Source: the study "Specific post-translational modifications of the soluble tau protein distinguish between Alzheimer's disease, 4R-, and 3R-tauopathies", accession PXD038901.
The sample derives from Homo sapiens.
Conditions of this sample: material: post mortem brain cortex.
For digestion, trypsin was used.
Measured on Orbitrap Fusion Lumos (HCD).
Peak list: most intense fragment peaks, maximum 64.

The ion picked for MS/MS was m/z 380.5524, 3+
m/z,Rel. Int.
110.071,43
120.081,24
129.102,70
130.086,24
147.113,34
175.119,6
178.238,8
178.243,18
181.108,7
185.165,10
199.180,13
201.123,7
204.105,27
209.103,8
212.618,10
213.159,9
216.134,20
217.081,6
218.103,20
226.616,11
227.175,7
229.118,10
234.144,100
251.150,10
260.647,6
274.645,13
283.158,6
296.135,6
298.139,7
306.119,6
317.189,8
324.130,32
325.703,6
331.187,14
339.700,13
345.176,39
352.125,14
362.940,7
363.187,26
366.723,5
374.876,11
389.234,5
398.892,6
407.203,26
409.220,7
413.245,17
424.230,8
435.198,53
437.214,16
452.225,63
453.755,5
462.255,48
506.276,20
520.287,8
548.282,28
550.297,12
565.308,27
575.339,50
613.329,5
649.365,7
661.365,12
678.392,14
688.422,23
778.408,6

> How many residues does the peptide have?
Length: 10 residues.

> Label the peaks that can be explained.
m/z 147.11: y1 +K
m/z 234.14: y2 +S
m/z 363.19: y3 +E
m/z 462.26: y4 +V
m/z 575.34: y5 +L
m/z 688.42: y6 +L
m/z 413.25: y7²⁺ +H
m/z 506.28: y9²⁺ +DA
m/z 452.23: b4
m/z 226.62: b4²⁺
m/z 565.31: b5 +L
m/z 283.16: b5²⁺
m/z 678.39: b6 +L
m/z 339.70: b6²⁺
m/z 389.23: b7²⁺ +V
m/z 453.76: b8²⁺ +E
m/z 129.10: y1-H2O
m/z 130.09: y1-NH3
m/z 345.18: y3-H2O
m/z 298.14: b3-NH3
m/z 435.20: b4-NH3
m/z 218.10: b4-NH3²⁺
m/z 548.28: b5-NH3
m/z 274.65: b5-NH3²⁺
m/z 661.37: b6-NH3
m/z 331.19: b6-NH3²⁺
m/z 216.13: a2
m/z 424.23: a4
m/z 374.88: precursor-NH3³⁺
m/z 181.11: internal AH-CO
m/z 185.17: internal LV-CO
m/z 199.18: internal LL-CO
m/z 201.12: internal VE-CO
m/z 209.10: internal AH
m/z 213.16: internal LV
m/z 217.08: internal ES
m/z 227.18: internal LL
m/z 229.12: internal VE
m/z 251.15: internal HL
m/z 324.13: internal DAH
m/z 437.21: internal DAHL
m/z 110.07: imm(H)

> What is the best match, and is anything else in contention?
- KDAHLLVESK [confident]

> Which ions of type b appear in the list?
b4, b5, b6, b7 and b8.

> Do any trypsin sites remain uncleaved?
Yes, 1: after K1.